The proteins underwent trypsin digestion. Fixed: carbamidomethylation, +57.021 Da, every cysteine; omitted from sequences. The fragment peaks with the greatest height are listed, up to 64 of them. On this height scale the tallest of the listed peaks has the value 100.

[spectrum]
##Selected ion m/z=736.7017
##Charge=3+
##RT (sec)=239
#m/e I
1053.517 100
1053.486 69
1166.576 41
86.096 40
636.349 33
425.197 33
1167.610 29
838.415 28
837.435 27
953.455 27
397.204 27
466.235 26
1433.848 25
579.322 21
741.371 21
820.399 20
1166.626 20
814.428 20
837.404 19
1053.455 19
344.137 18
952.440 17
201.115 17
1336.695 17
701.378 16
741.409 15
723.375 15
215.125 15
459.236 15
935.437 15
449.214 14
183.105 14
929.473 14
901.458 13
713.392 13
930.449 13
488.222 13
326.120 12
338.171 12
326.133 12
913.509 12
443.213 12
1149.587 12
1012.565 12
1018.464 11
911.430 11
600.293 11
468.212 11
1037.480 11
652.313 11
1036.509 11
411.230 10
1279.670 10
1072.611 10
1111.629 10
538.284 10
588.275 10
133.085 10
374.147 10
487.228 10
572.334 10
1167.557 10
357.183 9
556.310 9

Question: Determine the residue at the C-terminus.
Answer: That is arginine (R).

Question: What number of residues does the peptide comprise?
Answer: Its length is 21 residues.

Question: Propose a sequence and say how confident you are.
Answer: EVDVLGGAMGIITDNSGLQYR, probability 0.99

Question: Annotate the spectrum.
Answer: 1053.486 [y9] | 1166.576 [y10] | 86.096 [imm(L/I)] | 636.349 [y5] | 425.197 [b4-18] | 837.435 [y7] | 466.235 [y3] | 579.322 [y4] | 741.371 [b8] | 820.399 [y7-17] | 344.137 [b3] | 952.440 [y8] | 201.115 [a2] | 1336.695 [y12] | 723.375 [y6] | 935.437 [y8-17] | 449.214 [y3-17] | 929.473 [b10] | 338.171 [y2] | 326.133 [b3-18] | 443.213 [b4] | 1149.587 [y10-17] | 911.430 [b10-18] | 468.212 [y8-17^2] | 652.313 [b7-18] | 1036.509 [y9-17] | 1279.670 [y11] | 538.284 [b5-18] | 556.310 [b5]

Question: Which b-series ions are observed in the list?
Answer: b3, b4, b5, b8 and b10.

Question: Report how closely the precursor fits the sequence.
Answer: Calculation gives m/z 736.7037, hence an error of -2.7 ppm.

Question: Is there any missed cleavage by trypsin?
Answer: None.